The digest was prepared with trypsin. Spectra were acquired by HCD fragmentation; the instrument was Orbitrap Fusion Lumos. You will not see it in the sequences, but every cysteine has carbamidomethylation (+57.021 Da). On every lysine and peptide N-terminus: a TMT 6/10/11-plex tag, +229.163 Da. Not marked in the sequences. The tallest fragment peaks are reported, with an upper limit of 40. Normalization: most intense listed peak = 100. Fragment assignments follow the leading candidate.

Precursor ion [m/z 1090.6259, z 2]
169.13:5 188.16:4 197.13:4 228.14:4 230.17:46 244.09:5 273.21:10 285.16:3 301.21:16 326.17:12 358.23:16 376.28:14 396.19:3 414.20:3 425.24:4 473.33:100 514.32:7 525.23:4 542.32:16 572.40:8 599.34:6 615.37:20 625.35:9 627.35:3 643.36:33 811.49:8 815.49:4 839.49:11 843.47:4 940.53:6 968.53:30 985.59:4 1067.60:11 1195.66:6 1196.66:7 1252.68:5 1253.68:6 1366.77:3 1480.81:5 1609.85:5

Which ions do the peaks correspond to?
376.28 = y1+ | 473.33 = y2+ | 572.40 = y3+ | 815.49 = y5+ | 985.59 = y7+ | 301.21 = b1+ | 358.23 = b2+ | 542.32 = b4+ | 643.36 = b5+ | 839.49 = b7+ | 968.53 = b8+ | 1067.60 = b9+ | 1195.66 = b10+ | 1252.68 = b11+ | 625.35 = b5-H2O+ | 273.21 = a1+ | 514.32 = a4+ | 615.37 = a5+ | 811.49 = a7+ | 940.53 = a8+ | 169.13 = int PV-CO | 197.13 = int PV | 228.14 = int VQ | 244.09 = int NE | 285.16 = int VQG | 326.17 = int PVE | 414.20 = int EVQG | 425.24 = int PVEV | 230.17 = tag ion | 1196.66 = b10+ isotope | 1253.68 = b11+ isotope

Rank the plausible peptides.
AGPSTPVEVQGLNEVPK
How sure: 99%

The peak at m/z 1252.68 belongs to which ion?
The peak at m/z 1252.68 is b11+: the first 11 residues (AGPSTPVEVQG), charge 1+.